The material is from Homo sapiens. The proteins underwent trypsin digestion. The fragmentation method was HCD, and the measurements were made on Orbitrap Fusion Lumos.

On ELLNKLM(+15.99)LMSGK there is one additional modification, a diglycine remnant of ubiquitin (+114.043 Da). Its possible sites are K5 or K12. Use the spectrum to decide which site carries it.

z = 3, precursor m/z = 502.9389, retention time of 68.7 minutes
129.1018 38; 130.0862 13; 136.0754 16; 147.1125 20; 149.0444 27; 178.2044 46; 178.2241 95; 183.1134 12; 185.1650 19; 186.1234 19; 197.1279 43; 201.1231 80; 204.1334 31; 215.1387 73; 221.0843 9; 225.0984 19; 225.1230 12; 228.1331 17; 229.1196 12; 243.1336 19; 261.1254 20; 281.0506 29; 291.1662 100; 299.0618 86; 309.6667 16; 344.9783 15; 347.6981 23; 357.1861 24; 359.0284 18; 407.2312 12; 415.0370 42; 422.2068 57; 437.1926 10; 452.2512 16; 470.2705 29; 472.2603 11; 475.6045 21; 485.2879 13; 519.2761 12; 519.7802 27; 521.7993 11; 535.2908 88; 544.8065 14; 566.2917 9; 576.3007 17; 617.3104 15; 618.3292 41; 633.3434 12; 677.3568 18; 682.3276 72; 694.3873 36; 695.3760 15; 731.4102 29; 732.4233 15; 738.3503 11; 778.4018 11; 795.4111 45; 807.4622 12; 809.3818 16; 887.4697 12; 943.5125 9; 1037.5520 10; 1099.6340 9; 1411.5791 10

K5 accounts for y4 at 422.2068, y5 at 535.2908 and y6 at 682.3276, which K12 cannot do. Modification site K5, peptide ELLNK(+114.04)LM(+15.99)LMSGK.

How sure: 0.99
Peak annotations: 291.1662 [y3]; 535.2908 [y5]; 215.1387 [a2]; 682.3276 [y6]; 422.2068 [y4]; 795.4111 [y7]; 618.3292 [y6-CH4SO]; 129.1018 [y1-H2O]; 694.3873 [b5-H2O]; 204.1334 [y2]; 470.2705 [int. LNK(+114.04)]; 731.4102 [y7-CH4SO]; 347.6981 [b5-H2O(2+)]; 147.1125 [y1]; 186.1234 [y2-H2O]; 243.1336 [b2]; 576.3007 [y9(2+)]; 452.2512 [b4-H2O]; 617.3104 [int. NK(+114.04)LM(+15.99)]; 695.3760 [b5-NH3]; 130.0862 [y1-NH3]; 519.2761 [y8(2+)]; 225.1230 [b2-H2O]; 807.4622 [b6-H2O]; 1037.5520 [y8]